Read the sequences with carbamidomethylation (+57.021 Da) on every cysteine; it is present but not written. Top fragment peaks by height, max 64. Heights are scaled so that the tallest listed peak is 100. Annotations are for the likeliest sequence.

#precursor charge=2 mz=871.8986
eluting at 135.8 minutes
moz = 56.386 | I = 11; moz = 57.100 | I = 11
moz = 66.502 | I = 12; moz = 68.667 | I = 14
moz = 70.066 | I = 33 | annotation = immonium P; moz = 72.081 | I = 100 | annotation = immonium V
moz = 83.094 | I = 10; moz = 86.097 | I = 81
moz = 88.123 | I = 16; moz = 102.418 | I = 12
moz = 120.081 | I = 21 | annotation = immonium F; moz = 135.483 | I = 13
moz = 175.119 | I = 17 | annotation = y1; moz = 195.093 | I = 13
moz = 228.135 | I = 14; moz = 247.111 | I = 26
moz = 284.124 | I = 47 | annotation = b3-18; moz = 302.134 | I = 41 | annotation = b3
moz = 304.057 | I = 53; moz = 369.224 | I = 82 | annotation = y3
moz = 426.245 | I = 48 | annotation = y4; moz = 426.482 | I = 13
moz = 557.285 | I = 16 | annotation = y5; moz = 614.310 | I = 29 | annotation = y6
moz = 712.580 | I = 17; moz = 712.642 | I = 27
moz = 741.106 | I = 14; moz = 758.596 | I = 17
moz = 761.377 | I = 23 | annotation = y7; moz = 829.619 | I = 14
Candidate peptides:
1. DSVMDYVTAFGMGPPR | 0.90
Modified residues: none; Molecular formula: C76H115N19O24S2; Calculated monoisotopic mass: 1741.7804 Da; Precursor error: +1.3 ppm; Matched intensity: 54%; Bond coverage: 7 of 15; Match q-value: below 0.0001; Source protein: Glycosyl transferase CAP10 domain-containing protein (CNAG_03735, J9VIJ7); Taxon: Cryptococcus neoformans; Precursor neutral mass: 1741.783 Da

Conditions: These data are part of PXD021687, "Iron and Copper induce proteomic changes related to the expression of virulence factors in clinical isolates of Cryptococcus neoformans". The sample under study is from Cryptococcus neoformans VNI. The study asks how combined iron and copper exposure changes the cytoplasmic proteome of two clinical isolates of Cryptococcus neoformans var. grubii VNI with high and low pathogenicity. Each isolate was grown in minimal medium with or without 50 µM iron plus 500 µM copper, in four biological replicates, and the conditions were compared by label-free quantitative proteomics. Recorded for this sample: strain: clinical isolate 2807 (VNI); material: cytoplasmic protein extract of yeast cells; medium: minimal medium. Digestion enzyme: trypsin. Source instrument: Q Exactive HF.